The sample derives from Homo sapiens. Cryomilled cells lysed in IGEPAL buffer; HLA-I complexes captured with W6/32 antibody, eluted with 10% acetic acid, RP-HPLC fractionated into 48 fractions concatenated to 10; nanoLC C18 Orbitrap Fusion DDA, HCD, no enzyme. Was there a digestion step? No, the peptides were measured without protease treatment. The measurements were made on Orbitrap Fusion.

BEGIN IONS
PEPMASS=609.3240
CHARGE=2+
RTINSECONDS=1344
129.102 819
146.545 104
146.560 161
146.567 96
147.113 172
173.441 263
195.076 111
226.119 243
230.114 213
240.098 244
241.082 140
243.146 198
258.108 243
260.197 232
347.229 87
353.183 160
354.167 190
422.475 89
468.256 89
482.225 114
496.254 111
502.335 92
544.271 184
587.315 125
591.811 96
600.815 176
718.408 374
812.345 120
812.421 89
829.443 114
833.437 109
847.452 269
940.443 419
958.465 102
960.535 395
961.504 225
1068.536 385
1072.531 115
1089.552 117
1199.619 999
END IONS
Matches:
  QELESENKKL (firm, 99%)
PTMs: none
Molecular formula: C51H88N14O20
Theoretical neutral mass: 1216.6299 Da
Error: +2.9 ppm
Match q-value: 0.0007
Measured neutral mass: 1216.633 Da
Stretches of unproven order: Q1-E2, S5-E6, N7-K8, K9-L10
Fragment ions: y2 at 260.197; y4 at 502.335; y6 at 718.408; y7 at 847.452; y8 at 960.535; b2 at 258.108; y7-18 at 829.443; b2-18 at 240.098; b2-17 at 241.082; b3-18 at 353.183; b3-17 at 354.167; b4-18 at 482.225; b7-18 at 812.345; b8-18 at 940.443; b9-18 at 1068.536; a2 at 230.114; precursor-17(2+) at 600.815; NK internal at 243.146